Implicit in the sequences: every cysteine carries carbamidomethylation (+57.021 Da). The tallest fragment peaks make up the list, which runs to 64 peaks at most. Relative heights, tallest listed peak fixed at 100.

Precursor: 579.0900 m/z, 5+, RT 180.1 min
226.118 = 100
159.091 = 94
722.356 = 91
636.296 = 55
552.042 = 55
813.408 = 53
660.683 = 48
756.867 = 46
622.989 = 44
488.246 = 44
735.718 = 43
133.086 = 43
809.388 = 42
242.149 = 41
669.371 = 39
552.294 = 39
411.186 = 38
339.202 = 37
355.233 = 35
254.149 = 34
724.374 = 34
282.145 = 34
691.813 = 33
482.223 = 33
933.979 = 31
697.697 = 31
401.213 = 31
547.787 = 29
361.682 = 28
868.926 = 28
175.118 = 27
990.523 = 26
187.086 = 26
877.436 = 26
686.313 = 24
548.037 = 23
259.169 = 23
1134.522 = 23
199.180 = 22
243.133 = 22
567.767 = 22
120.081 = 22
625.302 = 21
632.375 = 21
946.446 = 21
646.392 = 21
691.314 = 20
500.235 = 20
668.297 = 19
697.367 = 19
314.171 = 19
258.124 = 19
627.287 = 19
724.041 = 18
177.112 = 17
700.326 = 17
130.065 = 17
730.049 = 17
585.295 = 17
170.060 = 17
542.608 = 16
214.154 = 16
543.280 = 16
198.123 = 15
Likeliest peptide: EGLEAWPQ[+0.9840]LLQLLQHSTHSPHSPER
Est. probability: 70%
Next best: EGLEAWPQLLQLLQHSTHSPHSPER at M+1 (30%)
Species: Homo sapiens; Measured neutral mass: 2890.414 Da
What each peak is under the best match: y1 175.118, y3 401.213, y4 488.246, y5 625.302, y6 722.356, y6^2 361.682, y7 809.388, y8 946.446, y10 1134.522, y10^2 567.767, y11^2 636.296, y12^2 700.326, y13^2 756.867, y14^2 813.408, y14^3 542.608, y15^2 877.436, y15^3 585.295, y16^2 933.979, y16^3 622.989, y17^2 990.523, y17^3 660.683, b5 500.235, b6 686.313, y11-18^2 627.287, y12-18^2 691.314, y12-17^2 691.813, y15-17^2 868.926, b3-18 282.145, b4-18 411.186, b5-18 482.223, b6-18 668.297, internal-LQ-28 214.154, internal-LQ 242.149, internal-LE 243.133, internal-AW 258.124, internal-LEA 314.171, internal-LLQ 355.233, immonium W 159.091

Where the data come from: Organism of origin: Homo sapiens. Sample conditions: run type: fraction series; strain: HEK293; material: cells; dose: 250 µg peptide; fraction: 05. Peptides were generated by digestion with trypsin. The method of fragmentation was HCD.